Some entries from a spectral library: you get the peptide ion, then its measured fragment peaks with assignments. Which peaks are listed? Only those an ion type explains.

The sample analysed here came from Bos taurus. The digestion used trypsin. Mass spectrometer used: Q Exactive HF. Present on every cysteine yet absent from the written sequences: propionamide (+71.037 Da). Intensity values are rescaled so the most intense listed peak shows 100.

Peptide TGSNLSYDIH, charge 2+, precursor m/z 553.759
    86.097 ; intensité 100 [immonium L/I]
    110.072 ; intensité 22 [immonium H]
    131.081 ; intensité 17 [a2]
    136.076 ; intensité 10 [immonium Y]
    156.077 ; intensité 76 [y1]
    159.076 ; intensité 31 [b2]
    202.082 ; intensité 12 [SN internal]
    269.161 ; intensité 39 [y2]
    342.140 ; intensité 13 [b4-H2O]
    384.188 ; intensité 10 [y3]
    547.254 ; intensité 14 [y4]
    634.279 ; intensité 32 [y5]
    747.359 ; intensité 13 [y6]
    861.405 ; intensité 19 [y7]
Est. probability: 0.99